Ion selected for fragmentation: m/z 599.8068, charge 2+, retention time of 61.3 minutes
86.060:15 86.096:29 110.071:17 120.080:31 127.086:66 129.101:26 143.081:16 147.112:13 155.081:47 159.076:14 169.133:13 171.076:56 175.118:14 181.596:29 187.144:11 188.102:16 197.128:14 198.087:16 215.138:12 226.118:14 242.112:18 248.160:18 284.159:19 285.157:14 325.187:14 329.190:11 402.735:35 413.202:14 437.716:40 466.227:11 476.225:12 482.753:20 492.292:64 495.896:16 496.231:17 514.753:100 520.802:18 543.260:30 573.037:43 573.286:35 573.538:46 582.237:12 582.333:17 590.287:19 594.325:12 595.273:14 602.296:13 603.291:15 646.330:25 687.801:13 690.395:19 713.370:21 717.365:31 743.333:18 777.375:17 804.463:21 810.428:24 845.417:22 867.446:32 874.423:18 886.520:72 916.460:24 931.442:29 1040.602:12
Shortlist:
#1 LGPGPMGLM[Oxidation]GPR - 0.98
Elemental formula: C51H87N15O14S2 | Monoisotopic mass: 1197.5998 Da | Matched intensity: 30% | Bond coverage: 9 of 11 | Species: Homo sapiens | Peptide ends: one end was not made by the enzyme | Residues whose order the peaks leave open: G7-L8, G10-P11
What each peak is:
514.753: y10^2
437.716: y8^2
867.446: y9-64
543.260: y11^2
86.096: L/I immonium
931.442: y9
646.330: y6
810.428: y8-64
713.370: y7-64
482.753: y10-64^2
874.423: y8
582.333: y6-64
777.375: y7
175.118: y1
325.187: b4
476.225: y4
466.227: y9^2
329.190: y3

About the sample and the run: Derived from Homo sapiens. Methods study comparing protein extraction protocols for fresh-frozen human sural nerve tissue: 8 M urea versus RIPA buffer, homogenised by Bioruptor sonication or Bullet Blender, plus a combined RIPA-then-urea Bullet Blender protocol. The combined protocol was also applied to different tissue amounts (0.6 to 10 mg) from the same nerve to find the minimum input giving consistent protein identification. Proteolytic enzyme: trypsin. Fragment spectra were generated by HCD and measured on Orbitrap Eclipse.